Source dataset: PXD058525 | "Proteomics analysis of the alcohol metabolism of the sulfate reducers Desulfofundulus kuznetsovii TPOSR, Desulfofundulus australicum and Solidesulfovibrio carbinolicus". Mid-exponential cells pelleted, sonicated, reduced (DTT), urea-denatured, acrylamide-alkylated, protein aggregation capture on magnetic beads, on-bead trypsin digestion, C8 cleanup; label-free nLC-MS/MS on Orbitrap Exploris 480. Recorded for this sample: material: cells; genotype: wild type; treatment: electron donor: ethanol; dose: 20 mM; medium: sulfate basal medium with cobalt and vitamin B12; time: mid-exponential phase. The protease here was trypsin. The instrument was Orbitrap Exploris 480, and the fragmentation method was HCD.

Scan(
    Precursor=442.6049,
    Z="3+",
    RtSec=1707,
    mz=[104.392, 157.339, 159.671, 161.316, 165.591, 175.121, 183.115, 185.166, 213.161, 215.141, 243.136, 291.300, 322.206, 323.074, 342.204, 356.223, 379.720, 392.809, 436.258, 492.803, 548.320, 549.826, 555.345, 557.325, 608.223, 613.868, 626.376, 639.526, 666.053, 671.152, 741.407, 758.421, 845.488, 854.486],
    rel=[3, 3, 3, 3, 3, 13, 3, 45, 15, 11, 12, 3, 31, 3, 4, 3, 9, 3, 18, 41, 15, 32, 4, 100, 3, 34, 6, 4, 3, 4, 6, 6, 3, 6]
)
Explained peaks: 175.121 y1, 322.206 y6(2+), 379.720 y7(2+), 436.258 y8(2+), 492.803 y9(2+), 557.325 y10(2+), 613.868 y11(2+), 213.161 b2, 342.204 b3, 555.345 y5-17, 626.376 y6-17, 741.407 y7-17, 854.486 y8-17, 548.320 y10-18(2+), 185.166 a2, 215.141 internal-LE-28, 243.136 internal-LE, 356.223 internal-LEL
Peptide: VLELLDAAVARR
ID confidence: 99%
Modifications: none
Molecular formula: C58H104N18O17
Monoisotopic mass: 1324.7827 Da
Matched intensity: 82%
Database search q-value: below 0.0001
Observed mass: 1324.793 Da
Order taken from the database: A7-R11